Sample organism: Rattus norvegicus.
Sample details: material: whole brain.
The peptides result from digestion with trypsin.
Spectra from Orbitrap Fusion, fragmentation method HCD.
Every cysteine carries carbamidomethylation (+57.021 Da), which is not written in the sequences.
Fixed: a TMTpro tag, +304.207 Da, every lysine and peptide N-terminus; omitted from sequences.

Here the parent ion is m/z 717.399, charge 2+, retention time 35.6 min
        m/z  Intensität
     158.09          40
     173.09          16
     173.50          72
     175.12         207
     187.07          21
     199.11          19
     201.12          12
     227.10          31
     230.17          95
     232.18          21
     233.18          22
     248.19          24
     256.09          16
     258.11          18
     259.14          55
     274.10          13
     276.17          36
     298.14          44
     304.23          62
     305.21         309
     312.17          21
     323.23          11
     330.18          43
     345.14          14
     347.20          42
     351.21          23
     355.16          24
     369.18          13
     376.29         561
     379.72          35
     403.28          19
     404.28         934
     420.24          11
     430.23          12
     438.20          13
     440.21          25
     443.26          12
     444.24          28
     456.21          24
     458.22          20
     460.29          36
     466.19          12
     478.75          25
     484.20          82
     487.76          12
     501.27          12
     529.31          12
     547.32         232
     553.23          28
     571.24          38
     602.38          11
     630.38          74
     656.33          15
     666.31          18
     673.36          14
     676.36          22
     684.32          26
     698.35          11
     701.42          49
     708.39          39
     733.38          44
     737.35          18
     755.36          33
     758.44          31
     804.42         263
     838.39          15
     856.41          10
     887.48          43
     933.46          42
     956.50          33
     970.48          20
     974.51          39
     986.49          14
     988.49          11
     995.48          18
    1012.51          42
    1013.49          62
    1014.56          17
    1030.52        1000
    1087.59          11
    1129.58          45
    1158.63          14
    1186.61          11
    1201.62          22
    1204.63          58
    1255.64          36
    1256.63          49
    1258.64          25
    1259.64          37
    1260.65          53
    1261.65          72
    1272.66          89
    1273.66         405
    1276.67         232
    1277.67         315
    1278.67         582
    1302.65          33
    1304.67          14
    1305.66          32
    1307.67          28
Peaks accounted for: 158.09 [y(1)-NH3] | 173.09 [internal AT] | 175.12 [y(1)] | 187.07 [internal GE] | 199.11 [internal PE-CO] | 201.12 [internal SL] | 227.10 [internal PE] | 256.09 [internal GES-H2O] | 258.11 [internal EAG] | 259.14 [y(2)-NH3] | 274.10 [internal GES] | 276.17 [y(2)] | 298.14 [internal PEA] | 305.21 [cleaved tag] | 330.18 [y(3)-NH3] | 345.14 [internal AGES] | 347.20 [y(3)] | 355.16 [internal PEAG] | 376.29 [a(1)] | 404.28 [b(1)] | 443.26 [y(4)-NH3] | 460.29 [y(4)] | 484.20 [internal PEAGE] | 529.31 [y(5)-H2O] | 547.32 [y(5)] | 571.24 [internal PEAGES] | 602.38 [a(3)] | 630.38 [b(3)] | 676.36 [y(6)] | 701.42 [b(4)] | 708.39 [parent-H2O^2+] | 733.38 [y(7)] | 758.44 [b(5)] | 804.42 [y(8)] | 887.48 [b(6)] | 933.46 [y(9)] | 956.50 [b(7)-H2O] | 974.51 [b(7)] | 1012.51 [y(10)-H2O] | 1013.49 [y(10)-NH3] | 1030.52 [y(10)] | 1087.59 [b(8)] | 1158.63 [b(9)]
Peptide matches:
#1 VPEAGESLATR (99%)
Calculated monoisotopic mass: 1432.7846 Da
Intensity explained: 61%
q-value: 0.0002
Stretches of unproven order: none